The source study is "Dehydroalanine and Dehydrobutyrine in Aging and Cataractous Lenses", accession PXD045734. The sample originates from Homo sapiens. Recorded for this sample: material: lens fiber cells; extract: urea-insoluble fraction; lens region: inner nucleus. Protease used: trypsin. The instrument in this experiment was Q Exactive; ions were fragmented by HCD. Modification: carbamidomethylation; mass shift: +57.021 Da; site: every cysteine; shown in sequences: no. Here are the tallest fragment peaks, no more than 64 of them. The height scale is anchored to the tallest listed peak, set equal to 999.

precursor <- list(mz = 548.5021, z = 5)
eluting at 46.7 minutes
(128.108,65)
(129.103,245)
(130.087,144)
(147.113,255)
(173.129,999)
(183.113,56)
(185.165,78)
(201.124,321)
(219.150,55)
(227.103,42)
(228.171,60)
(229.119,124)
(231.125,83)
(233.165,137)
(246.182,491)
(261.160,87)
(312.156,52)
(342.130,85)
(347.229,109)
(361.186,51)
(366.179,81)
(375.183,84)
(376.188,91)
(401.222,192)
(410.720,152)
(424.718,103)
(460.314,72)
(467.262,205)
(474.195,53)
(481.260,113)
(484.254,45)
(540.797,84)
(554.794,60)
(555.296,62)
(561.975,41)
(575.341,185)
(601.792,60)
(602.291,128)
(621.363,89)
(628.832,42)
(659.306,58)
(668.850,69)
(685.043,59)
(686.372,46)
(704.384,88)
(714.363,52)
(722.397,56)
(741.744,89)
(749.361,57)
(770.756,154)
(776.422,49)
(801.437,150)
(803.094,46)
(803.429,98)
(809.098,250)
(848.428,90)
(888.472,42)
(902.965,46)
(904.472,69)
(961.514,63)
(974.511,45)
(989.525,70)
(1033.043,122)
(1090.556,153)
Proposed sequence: TVLDSGISEVRSDRDKFVIFLDVK
Assignment confidence: fairly high, 90%
Competing matches: n/a
Bond coverage: 8 of 23
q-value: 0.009
Source protein: Alpha-crystallin A chain (CRYAA, P02489)
Organism: Homo sapiens
Neutral mass: 2737.474 Da
Order taken from the database: T1-V2, G6-I7, S8-I19, F20-D22
Peak annotations: 173.129 a2, 246.182 y2, 201.124 b2, 147.113 y1, 809.098 y21(3+), 129.103 y1-H2O, 770.756 y20(3+), 130.087 y1-NH3, 376.188 int FLD, 741.744 y19(3+), 621.363 y5, 228.171 y2-H2O, 685.043 y17(3+), 183.113 b2-H2O, 474.195 int SDRD, 686.372 b7